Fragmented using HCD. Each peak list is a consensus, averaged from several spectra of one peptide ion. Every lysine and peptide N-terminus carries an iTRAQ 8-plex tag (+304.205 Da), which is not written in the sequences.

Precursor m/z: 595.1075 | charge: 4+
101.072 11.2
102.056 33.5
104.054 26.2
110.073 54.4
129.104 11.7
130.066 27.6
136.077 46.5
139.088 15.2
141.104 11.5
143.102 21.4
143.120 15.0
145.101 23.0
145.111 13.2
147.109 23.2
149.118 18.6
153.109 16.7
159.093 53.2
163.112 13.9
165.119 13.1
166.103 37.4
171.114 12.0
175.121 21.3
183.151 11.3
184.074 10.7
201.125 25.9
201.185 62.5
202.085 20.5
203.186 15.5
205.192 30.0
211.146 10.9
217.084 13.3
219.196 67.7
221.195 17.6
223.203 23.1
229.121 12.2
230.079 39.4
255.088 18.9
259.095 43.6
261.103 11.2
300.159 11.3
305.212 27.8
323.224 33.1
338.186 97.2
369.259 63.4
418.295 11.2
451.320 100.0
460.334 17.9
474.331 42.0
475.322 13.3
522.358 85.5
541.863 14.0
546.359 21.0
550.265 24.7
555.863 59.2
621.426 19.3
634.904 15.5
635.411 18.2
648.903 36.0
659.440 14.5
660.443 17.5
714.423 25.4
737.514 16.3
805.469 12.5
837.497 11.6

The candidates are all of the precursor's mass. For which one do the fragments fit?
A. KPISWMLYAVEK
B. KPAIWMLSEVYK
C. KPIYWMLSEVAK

The peptide is KPIYWMLSEVAK (C).

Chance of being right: 0.99
Explained peaks:
- 102.056: E immonium
- 104.054: M immonium
- 136.077: Y immonium
- 159.093: W immonium
- 300.159: internal EVA
- 305.212: cleaved tag
- 369.259: b1(2+)
- 451.320: y1
- 474.331: b3(2+)
- 522.358: y2
- 555.863: b4(2+)
- 621.426: y3
- 648.903: b5(2+)
- 714.423: b6(2+)
- 737.514: b1
- 805.469: b8-H2O(2+)
- 837.497: y5